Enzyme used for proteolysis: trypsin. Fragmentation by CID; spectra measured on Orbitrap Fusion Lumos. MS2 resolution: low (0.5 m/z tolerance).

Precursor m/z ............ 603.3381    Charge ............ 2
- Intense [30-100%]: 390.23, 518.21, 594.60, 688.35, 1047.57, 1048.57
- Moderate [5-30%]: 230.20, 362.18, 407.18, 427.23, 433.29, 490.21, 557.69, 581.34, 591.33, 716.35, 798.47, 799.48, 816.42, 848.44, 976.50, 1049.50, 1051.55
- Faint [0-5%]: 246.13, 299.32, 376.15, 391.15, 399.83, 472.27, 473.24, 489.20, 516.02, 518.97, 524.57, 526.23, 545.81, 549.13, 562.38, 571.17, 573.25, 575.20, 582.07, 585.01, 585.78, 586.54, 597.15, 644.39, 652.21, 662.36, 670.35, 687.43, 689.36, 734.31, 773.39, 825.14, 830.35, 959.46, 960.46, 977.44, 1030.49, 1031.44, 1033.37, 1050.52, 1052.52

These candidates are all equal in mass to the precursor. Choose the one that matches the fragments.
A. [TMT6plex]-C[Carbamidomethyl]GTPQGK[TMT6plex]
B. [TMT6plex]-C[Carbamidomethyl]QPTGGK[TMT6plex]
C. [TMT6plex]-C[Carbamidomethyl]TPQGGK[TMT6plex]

Candidate B. b and y ion matches: 6 for A, 11 for B and 8 for C.

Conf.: near certain, 99%
What each peak is:
- a1, 362.18
- y1, 376.15
- b1, 390.23
- b1 isotope, 391.15
- y2, 433.29
- y3-H2O, 472.27
- y3-NH3, 473.24
- a2 or y3, 490.21
- b2, 518.21
- y4-H2O, 573.25
- y4, 591.33
- p-H2O 2+, 594.60
- y5-H2O, 670.35
- y5, 688.35
- y5 isotope, 689.36
- b4, 716.35
- b5, 773.39
- y6-H2O, 798.47
- y6-NH3, 799.48
- y6, 816.42
- b6, 830.35